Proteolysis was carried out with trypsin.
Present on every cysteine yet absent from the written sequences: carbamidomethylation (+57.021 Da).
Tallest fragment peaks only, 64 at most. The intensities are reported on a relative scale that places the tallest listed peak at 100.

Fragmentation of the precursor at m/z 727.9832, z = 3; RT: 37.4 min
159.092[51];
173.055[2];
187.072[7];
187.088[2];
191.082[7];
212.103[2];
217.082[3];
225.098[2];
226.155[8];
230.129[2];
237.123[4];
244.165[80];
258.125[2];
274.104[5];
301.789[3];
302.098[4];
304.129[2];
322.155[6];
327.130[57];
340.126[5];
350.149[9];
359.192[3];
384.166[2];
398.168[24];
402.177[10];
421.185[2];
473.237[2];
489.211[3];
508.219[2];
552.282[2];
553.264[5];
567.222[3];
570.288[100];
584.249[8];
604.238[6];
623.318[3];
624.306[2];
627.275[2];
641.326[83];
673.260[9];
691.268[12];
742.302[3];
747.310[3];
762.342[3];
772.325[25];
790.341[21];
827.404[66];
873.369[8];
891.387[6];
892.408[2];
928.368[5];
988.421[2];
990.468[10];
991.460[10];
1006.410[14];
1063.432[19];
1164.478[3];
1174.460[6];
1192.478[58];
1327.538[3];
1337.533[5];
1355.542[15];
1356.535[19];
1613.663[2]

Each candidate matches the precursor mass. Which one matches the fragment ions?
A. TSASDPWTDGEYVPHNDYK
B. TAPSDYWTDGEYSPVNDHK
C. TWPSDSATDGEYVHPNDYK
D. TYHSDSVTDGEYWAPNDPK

TYHSDSVTDGEYWAPNDPK (D). Match counts for b and y ions: 0 for A, 0 for B, 0 for C and 18 for D.

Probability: 99%
Interpreted peaks:
- 244.165: y2
- 359.192: y3
- 473.237: y4
- 237.123: y4 2+
- 570.288: y5
- 641.326: y6
- 827.404: y7
- 990.468: y8
- 402.177: b3
- 489.211: b4
- 604.238: b5
- 691.268: b6
- 790.341: b7
- 891.387: b8
- 1006.410: b9
- 1063.432: b10
- 1192.478: b11
- 1355.542: b12
- 226.155: y2-H2O
- 552.282: y5-H2O
- 553.264: y5-NH3
- 623.318: y6-H2O
- 624.306: y6-NH3
- 384.166: b3-H2O
- 673.260: b6-H2O
- 772.325: b7-H2O
- 873.369: b8-H2O
- 1174.460: b11-H2O
- 1337.533: b12-H2O
- 762.342: a7
- 1164.478: a11
- 1327.538: a12
- 173.055: int. DG
- 187.072: int. GE
- 212.103: int. PN
- 217.082: int. TD
- 225.098: int. HS
- 230.129: int. WA-CO
- 258.125: int. WA
- 274.104: int. TDG
- 302.098: int. DGE
- 322.155: int. YW-CO
- 327.130: int. PND
- 340.126: int. HSD
- 350.149: int. YW
- 398.168: int. APND
- 421.185: int. YWA
- 159.092: immonium W
- 1356.535: b12 isotope